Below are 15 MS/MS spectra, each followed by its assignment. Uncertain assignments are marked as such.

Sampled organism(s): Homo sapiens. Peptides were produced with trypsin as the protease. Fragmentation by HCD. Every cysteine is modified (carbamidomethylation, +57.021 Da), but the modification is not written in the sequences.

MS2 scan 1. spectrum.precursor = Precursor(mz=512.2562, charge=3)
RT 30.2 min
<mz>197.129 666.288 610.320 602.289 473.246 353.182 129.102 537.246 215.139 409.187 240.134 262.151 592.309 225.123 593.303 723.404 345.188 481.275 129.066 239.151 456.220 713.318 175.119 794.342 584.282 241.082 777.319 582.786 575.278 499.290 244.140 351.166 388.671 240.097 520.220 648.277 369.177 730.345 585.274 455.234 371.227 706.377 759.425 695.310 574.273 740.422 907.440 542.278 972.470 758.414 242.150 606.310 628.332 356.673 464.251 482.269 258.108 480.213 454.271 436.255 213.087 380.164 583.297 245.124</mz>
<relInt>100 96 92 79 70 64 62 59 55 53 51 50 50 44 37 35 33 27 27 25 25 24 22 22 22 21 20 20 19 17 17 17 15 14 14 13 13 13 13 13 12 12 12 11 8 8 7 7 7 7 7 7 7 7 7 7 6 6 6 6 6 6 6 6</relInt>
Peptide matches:
1) ELQKELQEQM[Oxidation]SR	confident, 98%
Protein match: eIF5-mimic protein 2 (BZW1, Q7L1Q6); Protein positions: 256-267; Taxon: Homo sapiens; Residues the ladder does not order: E1-Q3
Marked peaks:
y1: 175.119
y2: 262.151
y3: 409.187
y4: 537.246
y5: 666.288
y6: 794.342
y7: 907.440
y9^2+: 582.786
b4: 499.290
b5: 628.332
y2-H2O: 244.140
y2-NH3: 245.124
y3-CH4SO: 345.188
y4-CH4SO: 473.246
y4-NH3: 520.220
y5-CH4SO: 602.289
y5-H2O: 648.277
y6-CH4SO: 730.345
y6-NH3: 777.319
y6-H2O^2+: 388.671
y8-CH4SO: 972.470
y9-NH3^2+: 574.273
b2-H2O: 225.123
b3-H2O: 353.182
b4-H2O: 481.275
b5-H2O: 610.320
b6-H2O: 723.404
a2: 215.139
int(QE-H2O): 240.097
int(LQ): 242.150
int(QE): 258.108
int(KEL): 371.227

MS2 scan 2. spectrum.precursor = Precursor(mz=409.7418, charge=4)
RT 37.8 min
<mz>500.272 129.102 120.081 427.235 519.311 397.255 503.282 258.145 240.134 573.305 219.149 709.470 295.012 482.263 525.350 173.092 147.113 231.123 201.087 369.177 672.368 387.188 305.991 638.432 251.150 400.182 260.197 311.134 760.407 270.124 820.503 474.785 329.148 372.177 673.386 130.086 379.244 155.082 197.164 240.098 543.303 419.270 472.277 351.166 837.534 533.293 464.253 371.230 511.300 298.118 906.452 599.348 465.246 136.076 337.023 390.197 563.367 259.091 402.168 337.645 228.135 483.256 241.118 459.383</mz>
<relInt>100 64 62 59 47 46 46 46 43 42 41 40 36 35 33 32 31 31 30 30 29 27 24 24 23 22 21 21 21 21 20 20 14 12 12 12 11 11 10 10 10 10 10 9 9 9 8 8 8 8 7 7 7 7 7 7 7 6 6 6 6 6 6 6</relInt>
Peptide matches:
1) KEELVAEQAIKHLK	possible, 50%
2) KEELVAEQALKHLK	possible, 50%
Marked peaks (first sequence):
y1: 147.113
y2: 260.197
y3: 397.255
y4: 525.350
y5: 638.432
y6: 709.470
y7: 837.534
y7^2+: 419.270
y9^2+: 519.311
y13^3+: 503.282
b2: 258.145
b3: 387.188
b4: 500.272
b5: 599.348
y1-H2O: 129.102
y1-NH3: 130.086
y3-H2O: 379.244
y7-NH3: 820.503
y8-H2O^2+: 474.785
b2-H2O: 240.134
b2-NH3: 241.118
b3-H2O: 369.177
b4-H2O: 482.263
a4: 472.277
int(AE-CO): 173.092
int(AE): 201.087
int(HL): 251.150
int(EE): 259.091
int(AEQ-H2O): 311.134
int(AEQ): 329.148
int(EEL): 372.177
int(AEQA): 400.182

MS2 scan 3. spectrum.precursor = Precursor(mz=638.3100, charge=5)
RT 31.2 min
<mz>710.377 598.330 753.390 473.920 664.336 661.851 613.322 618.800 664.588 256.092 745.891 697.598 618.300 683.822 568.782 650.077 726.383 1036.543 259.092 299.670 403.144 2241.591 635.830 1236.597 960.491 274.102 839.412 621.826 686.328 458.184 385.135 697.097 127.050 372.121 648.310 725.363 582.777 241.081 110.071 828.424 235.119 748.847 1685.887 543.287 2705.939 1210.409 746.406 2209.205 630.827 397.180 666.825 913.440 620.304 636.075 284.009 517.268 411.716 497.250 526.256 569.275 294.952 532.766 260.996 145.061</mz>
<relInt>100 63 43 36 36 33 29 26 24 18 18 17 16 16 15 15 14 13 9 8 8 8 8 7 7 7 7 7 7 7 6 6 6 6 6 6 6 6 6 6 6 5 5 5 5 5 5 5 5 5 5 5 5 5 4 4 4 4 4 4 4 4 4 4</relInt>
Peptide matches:
1) GSEEMGGGPGAPHEGPLHAPPPPAPHQPPAASR	probable, 90%
Protein match: Tumor necrosis factor ligand superfamily member 11 (TNFSF11, O14788); Protein positions: 14-46; Taxon: Homo sapiens; Residues the ladder does not order: G1-S2, M5-G8, P9-A11, P12-L17, P22-A24, P25-H26, P28-R33
Marked peaks:
y6: 598.330
y6^2+: 299.670
y7: 726.383
y9: 960.491
y12^2+: 613.322
y13^2+: 661.851
y14^2+: 710.377
y14^3+: 473.920
y15^2+: 745.891
y16^3+: 543.287
y22^3+: 753.390
y25^3+: 828.424
b2: 145.061
b3: 274.102
b4: 403.144
b2-H2O: 127.050
b3-H2O: 256.092
b4-H2O: 385.135
int(PH): 235.119
int(EE-H2O): 241.081
int(EE): 259.092
Imm-H: 110.071

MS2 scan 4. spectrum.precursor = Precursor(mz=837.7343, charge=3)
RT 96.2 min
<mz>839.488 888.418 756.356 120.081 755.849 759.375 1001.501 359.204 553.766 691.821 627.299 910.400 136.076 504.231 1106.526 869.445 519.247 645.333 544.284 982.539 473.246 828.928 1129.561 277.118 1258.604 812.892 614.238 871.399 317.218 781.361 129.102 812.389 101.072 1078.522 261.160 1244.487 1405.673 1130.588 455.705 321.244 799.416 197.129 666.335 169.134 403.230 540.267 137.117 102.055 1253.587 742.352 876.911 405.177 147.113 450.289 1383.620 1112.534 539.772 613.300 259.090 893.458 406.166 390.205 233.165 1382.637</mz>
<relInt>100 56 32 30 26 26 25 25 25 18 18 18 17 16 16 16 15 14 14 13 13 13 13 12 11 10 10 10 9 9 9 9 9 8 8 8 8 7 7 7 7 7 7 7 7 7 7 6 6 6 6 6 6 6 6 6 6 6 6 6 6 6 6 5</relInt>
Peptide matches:
1) RKHEDDEPVFEQIENTANPSR	confident, 98%
Protein match: Zinc finger MYM-type protein 2 (ZMYM2, Q9UBW7); Protein positions: 1281-1301; Taxon: Homo sapiens; Residues the ladder does not order: R1-D5, P19-R21
Marked peaks:
y3: 359.204
y4: 473.246
y5: 544.284
y6: 645.333
y7: 759.375
y8: 888.418
y9: 1001.501
y10: 1129.561
y11: 1258.604
y12: 1405.673
b5: 666.335
b6: 781.361
b7: 910.400
b7^2+: 455.705
b8^2+: 504.231
b9: 1106.526
b9^2+: 553.766
b10: 1253.587
b10^2+: 627.299
b11: 1382.637
b11^2+: 691.821
b12^2+: 755.849
b13^2+: 812.389
b14^2+: 876.911
y7-NH3: 742.352
y8-NH3: 871.399
y10-NH3: 1112.534
a9: 1078.522
int(PV-CO): 169.134
int(PV): 197.129
int(FE): 277.118
int(FEQ): 405.177
Imm-Q: 101.072
Imm-E: 102.055
Imm-F: 120.081
b12^2+ isotope: 756.356
b13^2+ isotope: 812.892

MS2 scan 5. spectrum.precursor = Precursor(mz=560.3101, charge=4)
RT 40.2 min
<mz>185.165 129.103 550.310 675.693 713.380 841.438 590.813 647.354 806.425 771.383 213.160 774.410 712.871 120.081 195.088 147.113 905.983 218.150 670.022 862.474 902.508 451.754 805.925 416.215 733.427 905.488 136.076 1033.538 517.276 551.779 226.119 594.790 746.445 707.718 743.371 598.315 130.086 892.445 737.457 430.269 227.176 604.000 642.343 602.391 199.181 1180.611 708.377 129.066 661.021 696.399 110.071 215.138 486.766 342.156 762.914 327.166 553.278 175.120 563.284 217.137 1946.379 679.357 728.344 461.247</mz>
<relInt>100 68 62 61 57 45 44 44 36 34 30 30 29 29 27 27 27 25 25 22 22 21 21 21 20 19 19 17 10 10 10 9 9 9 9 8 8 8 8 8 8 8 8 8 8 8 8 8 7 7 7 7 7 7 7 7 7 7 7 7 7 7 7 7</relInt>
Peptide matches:
1) VLTNKASVMLFMKGNKQEAK selected as M+1	probable, 90%
Protein match: Glutaredoxin-3 (GLRX3, O76003); Protein positions: 241-260; Taxon: Homo sapiens; Residues the ladder does not order: T3-N4, S7-V8, G14-E18
Marked peaks:
y1: 147.113
y2: 218.150
y7: 774.410
y8: 902.508
y8^2+: 451.754
y9: 1033.538
y9^2+: 517.276
y10: 1180.611
y10^2+: 590.813
y11^2+: 647.354
y12^2+: 712.871
y14^2+: 805.925
y15^2+: 841.438
y16^2+: 905.488
y16^3+: 604.000
y18^3+: 675.693
y19^3+: 713.380
b2: 213.160
y1-H2O: 129.103
y1-NH3: 130.086
b7-H2O: 696.399
a2: 185.165
int(LT): 215.138
Imm-F: 120.081
y14^2+ isotope: 806.425
y16^2+ isotope: 905.983

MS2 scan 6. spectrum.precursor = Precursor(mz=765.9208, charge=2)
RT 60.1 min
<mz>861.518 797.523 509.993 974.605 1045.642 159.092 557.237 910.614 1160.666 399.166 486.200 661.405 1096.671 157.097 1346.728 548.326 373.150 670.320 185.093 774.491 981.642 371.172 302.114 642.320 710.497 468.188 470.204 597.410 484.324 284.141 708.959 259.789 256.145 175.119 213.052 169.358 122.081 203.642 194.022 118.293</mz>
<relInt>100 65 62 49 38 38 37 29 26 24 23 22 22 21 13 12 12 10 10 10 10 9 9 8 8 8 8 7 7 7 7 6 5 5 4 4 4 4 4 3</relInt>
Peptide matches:
1) SPWDAISLIIM[Oxidation]LR	confident, 99%
Protein match: Transmembrane protein 266 (TMEM266, Q2M3C6); Protein positions: 188-200; Taxon: Homo sapiens; Residues the ladder does not order: S1-P2, I10-L12
Marked peaks:
y1: 175.119
y4: 548.326
y5: 661.405
y6: 774.491
y7: 861.518
y8: 974.605
y9: 1045.642
y10: 1160.666
b2: 185.093
b3: 371.172
b4: 486.200
b5: 557.237
b6: 670.320
y4-CH4SO: 484.324
y5-CH4SO: 597.410
y6-CH4SO: 710.497
y7-CH4SO: 797.523
y8-CH4SO: 910.614
y9-CH4SO: 981.642
y10-CH4SO: 1096.671
b4-H2O: 468.188
a2: 157.097
int(PW-CO): 256.145
int(PW): 284.141
int(WD): 302.114
int(WDA): 373.150
int(PWD): 399.166
int(PWDA): 470.204
Imm-W: 159.092

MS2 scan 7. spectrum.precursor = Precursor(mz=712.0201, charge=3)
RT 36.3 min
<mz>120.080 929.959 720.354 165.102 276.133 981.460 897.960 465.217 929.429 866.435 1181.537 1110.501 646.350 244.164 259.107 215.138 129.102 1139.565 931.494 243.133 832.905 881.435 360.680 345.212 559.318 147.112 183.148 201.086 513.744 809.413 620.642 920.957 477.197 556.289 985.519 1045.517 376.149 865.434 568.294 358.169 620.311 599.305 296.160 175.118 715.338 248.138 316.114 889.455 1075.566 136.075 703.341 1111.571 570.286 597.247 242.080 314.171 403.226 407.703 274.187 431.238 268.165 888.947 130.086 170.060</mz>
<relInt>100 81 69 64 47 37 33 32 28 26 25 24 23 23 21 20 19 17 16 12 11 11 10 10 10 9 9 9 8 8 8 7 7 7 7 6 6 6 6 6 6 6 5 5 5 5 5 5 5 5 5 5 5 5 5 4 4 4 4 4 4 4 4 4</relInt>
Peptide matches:
1) FQPPHVHM[Oxidation]VDPIPYDTPK	probable, 90%
Protein match: Metallophosphoesterase MPPED2 (MPPED2, Q15777); Protein positions: 36-53; Taxon: Homo sapiens; Residues the ladder does not order: F1-Q2, H5-V9, D10-I12, P13-D15
Marked peaks:
y1: 147.112
y2: 244.164
y3: 345.212
y6: 720.354
y6^2+: 360.680
y9: 1045.517
y14^2+: 832.905
y15^2+: 881.435
y16^2+: 929.959
y16^3+: 620.311
b2: 276.133
y1-H2O: 129.102
y1-NH3: 130.086
y16-CH4SO^2+: 897.960
y16-H2O^2+: 920.957
b2-NH3: 259.107
a2: 248.138
int(PYD): 376.149
int(PPHV): 431.238
int(PYDT): 477.197
int(PPHVH): 568.294
Imm-F: 120.080
Imm-Y: 136.075
y16^3+ isotope: 620.642

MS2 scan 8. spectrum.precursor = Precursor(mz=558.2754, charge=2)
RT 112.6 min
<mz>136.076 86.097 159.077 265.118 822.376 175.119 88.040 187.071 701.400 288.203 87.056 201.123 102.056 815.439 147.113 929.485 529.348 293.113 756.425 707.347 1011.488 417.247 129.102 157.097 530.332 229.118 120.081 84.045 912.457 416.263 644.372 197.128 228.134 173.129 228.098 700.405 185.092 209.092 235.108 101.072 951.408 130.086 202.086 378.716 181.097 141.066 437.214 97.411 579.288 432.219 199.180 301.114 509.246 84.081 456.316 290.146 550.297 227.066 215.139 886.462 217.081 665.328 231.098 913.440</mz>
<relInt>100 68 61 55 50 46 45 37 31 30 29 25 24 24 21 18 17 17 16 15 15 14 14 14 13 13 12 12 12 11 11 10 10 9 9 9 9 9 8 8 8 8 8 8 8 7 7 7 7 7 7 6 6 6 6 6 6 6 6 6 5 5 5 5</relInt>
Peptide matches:
1) DANNGNLQ[Deamidated]LR	possible, 55%
2) DANNGN[Deamidated]LQLR	possible, 40%
Protein match: Lupus La protein (SSB, P05455); Protein positions: 288-297; Taxon: Homo sapiens
Marked peaks (first sequence):
y1: 175.119
y2: 288.203
y3: 417.247
y4: 530.332
y5: 644.372
y6: 701.400
y7: 815.439
y8: 929.485
b2: 187.071
b3: 301.114
y8-NH3: 912.457
a1: 88.040
a2: 159.077
Imm-L/I: 86.097
Imm-N: 87.056

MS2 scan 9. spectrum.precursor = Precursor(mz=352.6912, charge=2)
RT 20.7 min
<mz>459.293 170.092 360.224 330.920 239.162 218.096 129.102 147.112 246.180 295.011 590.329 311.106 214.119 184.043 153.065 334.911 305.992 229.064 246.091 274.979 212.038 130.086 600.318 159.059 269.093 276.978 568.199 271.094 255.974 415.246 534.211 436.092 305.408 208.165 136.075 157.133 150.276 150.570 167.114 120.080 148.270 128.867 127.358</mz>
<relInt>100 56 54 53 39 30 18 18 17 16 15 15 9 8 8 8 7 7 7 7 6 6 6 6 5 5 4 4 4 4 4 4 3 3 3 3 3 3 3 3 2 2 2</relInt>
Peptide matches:
1) NMVNVK	confident, 99%
Protein match: DNA polymerase iota (POLI, Q9UNA4); Protein positions: 418-423; Taxon: Homo sapiens; Residues the ladder does not order: none
Marked peaks:
y1: 147.112
y2: 246.180
y3: 360.224
y4: 459.293
y5: 590.329
b2: 246.091
y1-H2O: 129.102
y1-NH3: 130.086
b2-NH3: 229.064
a2: 218.096
int(VN): 214.119

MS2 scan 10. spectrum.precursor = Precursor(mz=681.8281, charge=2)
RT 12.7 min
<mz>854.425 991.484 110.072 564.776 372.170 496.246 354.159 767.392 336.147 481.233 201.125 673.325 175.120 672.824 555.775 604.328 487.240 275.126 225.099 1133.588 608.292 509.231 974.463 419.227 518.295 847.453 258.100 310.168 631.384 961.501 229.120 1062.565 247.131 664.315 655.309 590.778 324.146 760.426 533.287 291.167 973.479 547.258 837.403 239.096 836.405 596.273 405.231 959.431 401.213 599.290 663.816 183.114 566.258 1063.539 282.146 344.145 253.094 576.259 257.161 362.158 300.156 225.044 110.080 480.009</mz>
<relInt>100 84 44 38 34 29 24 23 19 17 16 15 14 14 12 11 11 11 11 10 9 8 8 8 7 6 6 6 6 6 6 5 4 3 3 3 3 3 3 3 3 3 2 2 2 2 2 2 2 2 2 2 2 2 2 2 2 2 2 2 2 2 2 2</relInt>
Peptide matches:
1) FSHHSYAQMVR	confident, 99%
Protein match: Carboxypeptidase Z (CPZ, Q66K79); Protein positions: 185-195; Taxon: Homo sapiens; Residues the ladder does not order: M9-V10
Marked peaks:
y1: 175.120
y3: 405.231
y4: 533.287
y5: 604.328
y6: 767.392
y7: 854.425
y8: 991.484
y8^2+: 496.246
y9^2+: 564.776
y10^2+: 608.292
b3: 372.170
b4: 509.231
y2-NH3: 257.161
y7-NH3: 837.403
y8-H2O: 973.479
y8-NH3: 974.463
y8-H2O^2+: 487.240
y9-H2O^2+: 555.775
y10-H2O^2+: 599.290
b3-H2O: 354.159
a4: 481.233
prec-H2O^2+: 672.824
int(SH): 225.099
int(HH-CO): 247.131
int(HH): 275.126
int(SHH): 362.158
Imm-H: 110.072
prec-H2O^2+ isotope: 673.325

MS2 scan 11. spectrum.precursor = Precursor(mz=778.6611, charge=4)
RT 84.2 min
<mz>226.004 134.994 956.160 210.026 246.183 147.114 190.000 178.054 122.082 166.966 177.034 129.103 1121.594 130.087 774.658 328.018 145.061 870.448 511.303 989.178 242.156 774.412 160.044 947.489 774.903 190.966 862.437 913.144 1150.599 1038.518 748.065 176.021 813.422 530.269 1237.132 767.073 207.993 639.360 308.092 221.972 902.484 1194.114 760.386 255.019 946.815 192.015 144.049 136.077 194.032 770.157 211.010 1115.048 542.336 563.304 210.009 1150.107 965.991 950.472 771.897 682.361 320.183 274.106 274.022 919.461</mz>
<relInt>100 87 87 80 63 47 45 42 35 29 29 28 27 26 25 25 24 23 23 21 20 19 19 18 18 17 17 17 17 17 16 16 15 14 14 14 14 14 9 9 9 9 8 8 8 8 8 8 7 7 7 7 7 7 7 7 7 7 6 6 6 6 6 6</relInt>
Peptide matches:
1) SRGPIQSSGPTIQDYLNRPRPTWEEVK	probable, 90%
Protein match: Protein FAM133B (FAM133B, Q5BKY9); Protein positions: 19-45; Taxon: Homo sapiens; Residues the ladder does not order: S1-I5, P10-I12, Q13-D14, Y15-P21, T22-E24
Marked peaks:
y1: 147.114
y2: 246.183
y13^3+: 563.304
y15^2+: 965.991
y18^2+: 1121.594
y18^3+: 748.065
y19^2+: 1150.107
y19^3+: 767.073
y21^2+: 1237.132
b5: 511.303
b6: 639.360
b6^2+: 320.183
b8: 813.422
b9: 870.448
b21^3+: 774.412
b24^3+: 913.144
b25^3+: 956.160
b26^3+: 989.178
y1-H2O: 129.103
y1-NH3: 130.087
b10-NH3: 950.472
Imm-Y: 136.077
y19^2+ isotope: 1150.599

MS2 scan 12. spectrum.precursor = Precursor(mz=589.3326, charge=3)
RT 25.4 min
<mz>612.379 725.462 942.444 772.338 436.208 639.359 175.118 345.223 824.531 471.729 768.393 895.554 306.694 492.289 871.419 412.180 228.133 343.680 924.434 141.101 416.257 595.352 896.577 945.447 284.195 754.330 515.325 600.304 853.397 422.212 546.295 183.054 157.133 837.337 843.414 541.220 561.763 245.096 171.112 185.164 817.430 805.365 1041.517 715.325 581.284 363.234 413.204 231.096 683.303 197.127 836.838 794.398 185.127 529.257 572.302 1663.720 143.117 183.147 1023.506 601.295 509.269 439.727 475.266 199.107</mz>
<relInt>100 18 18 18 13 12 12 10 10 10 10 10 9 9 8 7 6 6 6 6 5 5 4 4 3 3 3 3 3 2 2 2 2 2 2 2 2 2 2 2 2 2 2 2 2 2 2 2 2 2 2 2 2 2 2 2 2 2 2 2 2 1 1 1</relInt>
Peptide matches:
1) [Acetyl]-KEQTADGVAVIPVLQR	confident, 99%
Protein match: ADP-sugar pyrophosphatase (NUDT5, Q9UKK9); Protein positions: 55-70; Taxon: Homo sapiens; Residues the ladder does not order: E2-T4, L14-Q15
Marked peaks:
y1: 175.118
y3: 416.257
y4: 515.325
y5: 612.379
y5^2+: 306.694
y6: 725.462
y6^2+: 363.234
y7: 824.531
y8: 895.554
b1: 171.112
b4: 529.257
b5: 600.304
b6: 715.325
b7: 772.338
b8: 871.419
b8^2+: 436.208
b9: 942.444
b9^2+: 471.729
b10: 1041.517
y5-NH3: 595.352
b7-H2O: 754.330
b8-H2O: 853.397
b9-H2O: 924.434
b10-H2O: 1023.506
a1: 143.117
a5: 572.302
a8: 843.414
int(PV): 197.127
int(GVA): 228.133
int(AVI): 284.195

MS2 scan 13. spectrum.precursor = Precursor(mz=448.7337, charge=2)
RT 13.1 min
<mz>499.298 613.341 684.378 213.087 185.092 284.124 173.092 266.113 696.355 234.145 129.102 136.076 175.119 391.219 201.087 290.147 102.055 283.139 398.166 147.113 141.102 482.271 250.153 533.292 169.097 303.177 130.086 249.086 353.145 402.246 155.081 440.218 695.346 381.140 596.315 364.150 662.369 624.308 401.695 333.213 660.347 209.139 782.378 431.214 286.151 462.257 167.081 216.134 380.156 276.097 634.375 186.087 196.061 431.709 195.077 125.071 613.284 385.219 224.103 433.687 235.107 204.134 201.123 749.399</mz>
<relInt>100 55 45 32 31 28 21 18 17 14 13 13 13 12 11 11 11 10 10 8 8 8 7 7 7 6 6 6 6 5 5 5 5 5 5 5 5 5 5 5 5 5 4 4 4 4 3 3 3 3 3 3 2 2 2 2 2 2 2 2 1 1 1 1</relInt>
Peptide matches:
1) N[Deamidated]PANPVQR	confident, 99%
Residues the ladder does not order: none
Marked peaks:
y1: 175.119
y2: 303.177
y3: 402.246
y4: 499.298
y4^2+: 250.153
y5: 613.341
y6: 684.378
y7^2+: 391.219
b2: 213.087
b3: 284.124
b4: 398.166
y2-NH3: 286.151
y3-NH3: 385.219
y4-NH3: 482.271
y5-NH3: 596.315
b2-H2O: 195.077
b2-NH3: 196.061
b3-H2O: 266.113
b4-H2O: 380.156
b4-NH3: 381.140
a2: 185.092
prec-NH3^2+: 440.218
int(PA-CO): 141.102
int(PA): 169.097
int(AN): 186.087
int(PAN): 283.139

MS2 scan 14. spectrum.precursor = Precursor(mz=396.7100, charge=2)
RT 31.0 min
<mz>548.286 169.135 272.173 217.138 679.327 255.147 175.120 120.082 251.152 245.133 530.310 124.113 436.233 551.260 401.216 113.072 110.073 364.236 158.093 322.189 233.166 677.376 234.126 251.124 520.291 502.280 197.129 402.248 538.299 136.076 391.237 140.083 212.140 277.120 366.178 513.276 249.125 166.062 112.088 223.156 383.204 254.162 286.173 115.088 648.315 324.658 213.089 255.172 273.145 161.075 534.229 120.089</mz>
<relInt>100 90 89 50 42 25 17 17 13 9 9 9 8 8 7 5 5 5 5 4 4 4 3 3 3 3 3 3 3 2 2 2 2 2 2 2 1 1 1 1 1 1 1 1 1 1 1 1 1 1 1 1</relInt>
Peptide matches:
1) LMFEPR	confident, 99%
Protein match: Trans-3-hydroxy-L-proline dehydratase (L3HYPDH, Q96EM0); Protein positions: 65-70; Taxon: Homo sapiens; Residues the ladder does not order: none
Marked peaks:
y1: 175.120
y2: 272.173
y3: 401.216
y4: 548.286
y5: 679.327
b2: 245.133
y1-NH3: 158.093
y2-H2O: 254.162
y2-NH3: 255.147
y3-H2O: 383.204
a2: 217.138
int(FE-CO): 249.125
int(FE): 277.120
Imm-R-NH3: 112.088
Imm-F: 120.082

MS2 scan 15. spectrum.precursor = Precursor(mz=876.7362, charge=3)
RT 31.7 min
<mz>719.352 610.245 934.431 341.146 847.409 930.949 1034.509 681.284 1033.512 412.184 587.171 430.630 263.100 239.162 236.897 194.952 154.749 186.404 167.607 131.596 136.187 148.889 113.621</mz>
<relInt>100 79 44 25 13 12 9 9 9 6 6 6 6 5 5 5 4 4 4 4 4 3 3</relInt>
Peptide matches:
1) [Gln->pyro-Glu]-QSPENAASPQATNSTQVSQPSGAMTR	probable, 90%
Protein match: Transmembrane protein 236 (TMEM236, Q5W0B7); Protein positions: 181-206; Taxon: Homo sapiens; Residues the ladder does not order: Q1-A6, P9-Q16, V17-S18, P20-R26
Marked peaks:
y7: 719.352
y8: 847.409
y10: 1033.512
y18^2+: 930.949
b6: 610.245
b7: 681.284
int(PEN): 341.146
int(PENA): 412.184
y10 isotope: 1034.509